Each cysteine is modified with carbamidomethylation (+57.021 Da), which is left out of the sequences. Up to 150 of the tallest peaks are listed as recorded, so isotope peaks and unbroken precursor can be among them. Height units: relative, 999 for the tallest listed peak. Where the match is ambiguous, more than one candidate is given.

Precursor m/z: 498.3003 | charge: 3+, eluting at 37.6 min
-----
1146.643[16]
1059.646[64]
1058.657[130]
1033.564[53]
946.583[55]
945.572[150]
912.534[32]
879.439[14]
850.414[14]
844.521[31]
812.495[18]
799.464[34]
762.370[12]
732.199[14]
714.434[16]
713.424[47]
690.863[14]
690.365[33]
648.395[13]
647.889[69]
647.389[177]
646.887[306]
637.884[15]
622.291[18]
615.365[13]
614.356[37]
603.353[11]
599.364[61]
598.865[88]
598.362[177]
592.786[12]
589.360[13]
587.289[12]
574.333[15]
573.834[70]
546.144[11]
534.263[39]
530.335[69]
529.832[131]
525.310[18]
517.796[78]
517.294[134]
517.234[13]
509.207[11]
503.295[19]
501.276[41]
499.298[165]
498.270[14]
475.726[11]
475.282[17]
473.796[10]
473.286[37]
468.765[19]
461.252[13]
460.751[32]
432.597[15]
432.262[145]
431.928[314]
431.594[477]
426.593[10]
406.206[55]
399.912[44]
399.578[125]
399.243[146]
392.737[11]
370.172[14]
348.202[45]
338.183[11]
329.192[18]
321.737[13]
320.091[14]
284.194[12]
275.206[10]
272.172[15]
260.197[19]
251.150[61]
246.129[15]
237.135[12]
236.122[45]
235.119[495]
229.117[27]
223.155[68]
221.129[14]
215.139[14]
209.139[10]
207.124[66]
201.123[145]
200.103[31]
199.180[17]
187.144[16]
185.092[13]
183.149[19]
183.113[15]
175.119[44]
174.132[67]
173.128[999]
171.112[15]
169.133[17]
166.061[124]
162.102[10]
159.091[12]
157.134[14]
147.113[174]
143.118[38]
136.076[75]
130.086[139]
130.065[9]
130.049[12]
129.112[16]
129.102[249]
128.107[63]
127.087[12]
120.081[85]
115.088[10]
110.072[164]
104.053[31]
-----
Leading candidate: SIPHITSDRLLIK (prob. 0.99)
Elemental formula: C67H117N19O19
Calculated mass: 1491.8773 Da
Precursor mass error: +1.2 ppm
Bonds covered: 9 of 12
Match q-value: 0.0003
Protein: Dihydropyrimidinase-related protein 1 (CRMP1, Q14194)
Protein's organism: Homo sapiens
Residues whose order the peaks leave open: S1-I2, S7-D8, R9-L10
Fragment matches:
110.072 imm H
129.102 y1-H2O
129.112 imm R
130.086 y1-NH3
147.113 y1
173.128 a2
174.132 a2 isotope
183.113 b2-H2O
187.144 y3^2
201.123 b2
207.124 int(PH-CO)
215.139 int(IT)
223.155 int(HI-CO)
235.119 int(PH)
236.122 int(PH) isotope
251.150 int(HI)
260.197 y2
321.737 y5^2
348.202 int(IPH)
399.243 y10^3
399.578 y10^3 isotope
399.912 y10^3 2nd isotope
431.594 y11^3
431.928 y11^3 isotope
432.262 y11^3 2nd isotope
432.597 y11^3 3rd isotope
473.286 y8^2
529.832 y9^2
530.335 y9^2 isotope
589.360 y10-H2O^2
598.362 y10^2
598.865 y10^2 isotope
599.364 y10^2 2nd isotope
637.884 y11-H2O^2
646.887 y11^2
647.389 y11^2 isotope
647.889 y11^2 2nd isotope
648.395 y11^2 3rd isotope
844.521 y7
945.572 y8
946.583 y8 isotope
1058.657 y9

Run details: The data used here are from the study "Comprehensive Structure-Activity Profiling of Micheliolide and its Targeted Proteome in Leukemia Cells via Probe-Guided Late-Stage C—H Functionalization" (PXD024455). Source species: Homo sapiens. Proteins were digested with trypsin. How were the spectra acquired? On Q Exactive Plus, using HCD.